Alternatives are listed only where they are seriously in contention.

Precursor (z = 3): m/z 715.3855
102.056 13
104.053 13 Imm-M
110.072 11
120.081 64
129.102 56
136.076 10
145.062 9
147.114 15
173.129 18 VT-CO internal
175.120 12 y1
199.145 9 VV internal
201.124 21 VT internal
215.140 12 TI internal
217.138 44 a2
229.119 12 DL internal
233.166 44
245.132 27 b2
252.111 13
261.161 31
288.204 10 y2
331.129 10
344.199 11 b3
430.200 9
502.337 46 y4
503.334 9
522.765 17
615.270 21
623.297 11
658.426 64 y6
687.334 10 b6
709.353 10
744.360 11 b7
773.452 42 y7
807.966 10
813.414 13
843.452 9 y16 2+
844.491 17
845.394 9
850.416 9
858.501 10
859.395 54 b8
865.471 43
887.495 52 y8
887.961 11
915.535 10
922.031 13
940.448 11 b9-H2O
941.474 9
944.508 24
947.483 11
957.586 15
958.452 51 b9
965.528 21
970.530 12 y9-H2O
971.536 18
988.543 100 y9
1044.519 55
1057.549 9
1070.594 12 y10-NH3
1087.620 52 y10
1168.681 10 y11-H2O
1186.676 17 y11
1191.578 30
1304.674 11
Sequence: MLVDDLGDVVVTNDGVTILR
P(correct): 99%
Chemical formula: C92H158N24O32S
Calculated mass: 2143.1195 Da
Residues whose order the peaks leave open: M1-L2, D5-L6, G15-V16, T17-I18

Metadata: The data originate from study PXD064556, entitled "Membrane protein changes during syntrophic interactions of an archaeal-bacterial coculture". Organisms in this study: Nitratidesulfovibrio vulgaris str. Hildenborough and Methanococcus maripaludis S2. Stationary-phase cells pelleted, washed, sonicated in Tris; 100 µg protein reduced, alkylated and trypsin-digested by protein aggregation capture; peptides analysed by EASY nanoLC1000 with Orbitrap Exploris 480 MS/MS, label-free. The sample: treatment: monoculture; material: whole cells; medium: CCMA medium, anaerobic, 37 °C; time: stationary phase. The peptides result from digestion with trypsin. The fragmentation method was HCD, and the measurements were made on Orbitrap Exploris 480.